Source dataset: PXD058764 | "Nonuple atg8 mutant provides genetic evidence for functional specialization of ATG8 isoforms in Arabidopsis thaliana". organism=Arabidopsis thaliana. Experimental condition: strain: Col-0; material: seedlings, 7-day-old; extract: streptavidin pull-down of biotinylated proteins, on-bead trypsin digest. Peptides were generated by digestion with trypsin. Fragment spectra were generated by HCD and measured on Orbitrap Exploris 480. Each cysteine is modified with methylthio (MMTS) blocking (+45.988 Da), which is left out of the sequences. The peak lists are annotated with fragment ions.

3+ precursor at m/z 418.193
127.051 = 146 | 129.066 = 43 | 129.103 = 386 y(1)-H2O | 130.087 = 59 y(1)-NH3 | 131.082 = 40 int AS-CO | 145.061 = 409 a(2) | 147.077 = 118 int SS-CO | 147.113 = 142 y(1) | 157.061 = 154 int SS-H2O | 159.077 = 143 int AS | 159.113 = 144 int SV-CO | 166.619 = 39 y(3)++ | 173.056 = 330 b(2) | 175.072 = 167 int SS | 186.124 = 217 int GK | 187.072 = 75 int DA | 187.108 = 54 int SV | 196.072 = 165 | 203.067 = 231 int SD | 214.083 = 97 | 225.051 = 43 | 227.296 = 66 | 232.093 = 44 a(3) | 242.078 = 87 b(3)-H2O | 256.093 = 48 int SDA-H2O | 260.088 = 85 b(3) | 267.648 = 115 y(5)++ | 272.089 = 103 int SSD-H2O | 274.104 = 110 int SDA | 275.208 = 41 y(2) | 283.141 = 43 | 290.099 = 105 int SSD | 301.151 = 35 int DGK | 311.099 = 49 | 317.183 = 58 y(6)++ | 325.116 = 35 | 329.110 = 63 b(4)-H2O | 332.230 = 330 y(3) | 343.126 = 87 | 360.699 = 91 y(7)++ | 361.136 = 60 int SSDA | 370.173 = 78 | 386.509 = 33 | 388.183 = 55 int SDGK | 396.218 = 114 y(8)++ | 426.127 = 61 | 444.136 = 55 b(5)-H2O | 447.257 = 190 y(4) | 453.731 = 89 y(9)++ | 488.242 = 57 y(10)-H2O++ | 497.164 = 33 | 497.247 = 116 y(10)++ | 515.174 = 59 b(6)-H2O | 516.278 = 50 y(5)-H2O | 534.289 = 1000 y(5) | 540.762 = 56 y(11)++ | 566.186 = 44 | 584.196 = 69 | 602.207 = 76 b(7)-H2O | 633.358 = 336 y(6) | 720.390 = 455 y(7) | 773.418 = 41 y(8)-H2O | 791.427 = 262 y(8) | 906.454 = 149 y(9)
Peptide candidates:
1) DGSSDASVSDGKK (0.99)
Elemental formula: C48H81N15O24; Monoisotopic mass: 1251.5579 Da; Bond coverage: 11 of 12; Precursor neutral mass: 1251.557 Da; Residues whose order the peaks leave open: D1-G2